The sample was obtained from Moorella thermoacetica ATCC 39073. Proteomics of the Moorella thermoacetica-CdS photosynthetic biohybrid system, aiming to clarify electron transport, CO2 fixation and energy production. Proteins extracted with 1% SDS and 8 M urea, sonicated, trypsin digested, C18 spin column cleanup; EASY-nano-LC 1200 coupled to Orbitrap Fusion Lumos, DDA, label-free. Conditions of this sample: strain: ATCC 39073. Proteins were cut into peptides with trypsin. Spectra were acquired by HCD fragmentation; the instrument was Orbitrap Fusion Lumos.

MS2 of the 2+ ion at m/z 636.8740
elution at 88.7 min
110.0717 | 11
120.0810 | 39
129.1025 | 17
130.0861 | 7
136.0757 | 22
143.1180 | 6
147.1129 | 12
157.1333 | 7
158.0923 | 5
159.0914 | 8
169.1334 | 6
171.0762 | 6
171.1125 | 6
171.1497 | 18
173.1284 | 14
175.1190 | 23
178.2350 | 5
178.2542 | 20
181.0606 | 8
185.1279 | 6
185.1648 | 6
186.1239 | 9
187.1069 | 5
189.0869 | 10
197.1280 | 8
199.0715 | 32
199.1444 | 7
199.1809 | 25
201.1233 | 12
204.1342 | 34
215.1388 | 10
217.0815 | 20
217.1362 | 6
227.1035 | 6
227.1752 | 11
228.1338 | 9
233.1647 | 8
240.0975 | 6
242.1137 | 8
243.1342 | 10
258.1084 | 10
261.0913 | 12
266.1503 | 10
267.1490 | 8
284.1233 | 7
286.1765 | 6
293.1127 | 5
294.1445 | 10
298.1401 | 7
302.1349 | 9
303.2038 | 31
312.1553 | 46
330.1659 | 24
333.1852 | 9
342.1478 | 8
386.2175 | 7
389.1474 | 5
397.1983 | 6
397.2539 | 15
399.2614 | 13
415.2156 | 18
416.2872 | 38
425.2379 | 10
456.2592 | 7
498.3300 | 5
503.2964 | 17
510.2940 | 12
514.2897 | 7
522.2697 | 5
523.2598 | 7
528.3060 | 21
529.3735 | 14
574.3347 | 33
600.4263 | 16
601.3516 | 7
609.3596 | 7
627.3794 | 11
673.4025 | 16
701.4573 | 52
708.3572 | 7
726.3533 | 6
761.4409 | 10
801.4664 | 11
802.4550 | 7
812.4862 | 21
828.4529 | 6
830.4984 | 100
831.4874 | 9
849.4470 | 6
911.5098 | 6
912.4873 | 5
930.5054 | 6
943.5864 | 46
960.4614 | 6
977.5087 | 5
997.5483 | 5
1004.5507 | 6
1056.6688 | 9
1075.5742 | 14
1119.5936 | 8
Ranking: {"ESLIETAILVGK": 0.99}
PTMs: none
Monoisotopic mass: 1271.7337 Da
Precursor mass error: -0.2 ppm
Bonds covered: 9 of 11
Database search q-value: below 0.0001
Neutral mass: 1271.733 Da
Ion assignments: 129.1025 is y1-H2O, 130.0861 is y1-NH3, 147.1129 is y1, 186.1239 is y2-H2O, 187.1069 is y2-NH3, 189.0869 is a2, 199.0715 is b2-H2O, 204.1342 is y2, 217.0815 is b2, 284.1233 is int(ETA-H2O), 286.1765 is y3-NH3, 302.1349 is int(ETA), 303.2038 is y3, 312.1553 is b3-H2O, 330.1659 is b3, 399.2614 is y4-NH3, 416.2872 is y4, 425.2379 is b4-H2O, 529.3735 is y5, 701.4573 is y7, 812.4862 is y8-H2O, 830.4984 is y8, 943.5864 is y9, 1056.6688 is y10